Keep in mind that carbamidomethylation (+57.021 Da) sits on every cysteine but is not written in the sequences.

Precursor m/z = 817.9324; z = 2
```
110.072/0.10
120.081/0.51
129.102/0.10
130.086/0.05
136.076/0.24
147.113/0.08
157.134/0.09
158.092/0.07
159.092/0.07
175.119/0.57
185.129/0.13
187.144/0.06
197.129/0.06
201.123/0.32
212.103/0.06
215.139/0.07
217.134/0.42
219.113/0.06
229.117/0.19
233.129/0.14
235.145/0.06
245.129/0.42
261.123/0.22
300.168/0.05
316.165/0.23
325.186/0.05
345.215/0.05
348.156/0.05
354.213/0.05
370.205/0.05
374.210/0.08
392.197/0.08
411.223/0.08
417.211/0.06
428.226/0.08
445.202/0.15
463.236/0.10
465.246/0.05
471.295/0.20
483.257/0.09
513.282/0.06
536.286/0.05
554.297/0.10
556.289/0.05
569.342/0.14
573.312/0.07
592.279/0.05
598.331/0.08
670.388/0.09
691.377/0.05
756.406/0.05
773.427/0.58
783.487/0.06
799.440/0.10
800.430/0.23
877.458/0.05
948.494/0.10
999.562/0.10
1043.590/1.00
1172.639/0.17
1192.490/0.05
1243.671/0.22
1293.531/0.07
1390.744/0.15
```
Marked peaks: y1 = 175.119, y5 = 569.342, y6 = 670.388, y9 = 1043.590, y10 = 1172.639, y11 = 1243.671, y12 = 1390.744, b2 = 245.129, b3 = 392.197, b4 = 463.236, b5 = 592.279, y1-NH3 = 158.092, y3-NH3 = 354.213, a2 = 217.134, internal LT-CO = 187.144, internal PV = 197.129, internal LT = 215.139, internal FA = 219.113, internal PY-CO = 233.129, internal PY = 261.123, internal PFA = 316.165, internal FAE = 348.156, internal PYL = 374.210, imm F = 120.081, imm Y = 136.076
Proposed sequence: FPFAEPYLTPTPVR
Confidence: 0.99
Modifications: none
Elemental formula: C80H115N17O20
Error: -0.1 ppm
Cleavages seen: 7 of 13
Source protein: SFRICE_000344 (LOC118277855, A0A2H1WPP5)
Order not fixed by the main ion series: F1-P2, P6-L8, P10-V13

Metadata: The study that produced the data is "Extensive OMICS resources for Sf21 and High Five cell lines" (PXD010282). The study's record names Spodoptera frugiperda and Trichoplusia ni. The protein sample was treated with trypsin for digestion. Where isotope peaks gave a fragment's charge, it was converted to its singly charged m/z.